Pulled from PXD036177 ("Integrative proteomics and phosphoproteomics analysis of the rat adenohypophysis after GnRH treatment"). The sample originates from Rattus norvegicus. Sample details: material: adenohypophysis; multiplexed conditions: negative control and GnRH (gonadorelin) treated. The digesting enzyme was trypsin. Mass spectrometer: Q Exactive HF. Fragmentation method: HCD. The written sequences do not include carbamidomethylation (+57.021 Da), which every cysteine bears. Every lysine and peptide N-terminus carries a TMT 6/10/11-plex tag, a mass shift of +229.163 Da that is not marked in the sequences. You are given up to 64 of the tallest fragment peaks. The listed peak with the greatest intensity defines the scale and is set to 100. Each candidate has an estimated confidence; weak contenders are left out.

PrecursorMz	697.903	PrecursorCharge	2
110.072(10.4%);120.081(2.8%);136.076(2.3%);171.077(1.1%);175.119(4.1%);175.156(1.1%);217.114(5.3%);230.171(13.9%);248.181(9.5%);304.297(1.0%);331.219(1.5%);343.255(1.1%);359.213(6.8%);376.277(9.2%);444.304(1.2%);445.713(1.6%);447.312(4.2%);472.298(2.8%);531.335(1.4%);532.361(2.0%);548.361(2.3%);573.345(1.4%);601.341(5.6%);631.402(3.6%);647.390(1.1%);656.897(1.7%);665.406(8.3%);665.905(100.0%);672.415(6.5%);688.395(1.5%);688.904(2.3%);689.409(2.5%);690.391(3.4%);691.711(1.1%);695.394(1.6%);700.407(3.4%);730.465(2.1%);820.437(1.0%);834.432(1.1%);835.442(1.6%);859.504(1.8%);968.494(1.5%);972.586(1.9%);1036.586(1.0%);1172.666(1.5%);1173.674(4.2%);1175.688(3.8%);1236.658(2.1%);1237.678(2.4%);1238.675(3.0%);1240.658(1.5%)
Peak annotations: 376.277 -> y1 +K | 447.312 -> y2 +A | 548.361 -> y3 +T | 695.394 -> y4 +M(ox) | 1036.586 -> y7 +LEV | 359.213 -> b1 +E | 472.298 -> b2 +L | 601.341 -> b3 +E | 700.407 -> b4 +V | 531.335 -> y3-NH3 | 631.402 -> y4-CH4SO | 730.465 -> y5-CH4SO | 859.504 -> y6-CH4SO | 972.586 -> y7-CH4SO | 331.219 -> a1 | 444.304 -> a2 | 573.345 -> a3 | 672.415 -> a4 | 665.905 -> parent-CH4SO(2+) | 688.904 -> parent-H2O(2+) | 230.171 -> whole tag | 689.409 -> parent-H2O(2+)+i
Potential peptides: {"ELEVM(ox)TAK": 0.99}
Modifications: oxidation on M5; Matched intensity: 68%; Bond coverage: 7 of 7; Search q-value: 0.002; Taxon: Rattus norvegicus; Neutral mass: 1393.791 Da; Order not shown by the fragments: none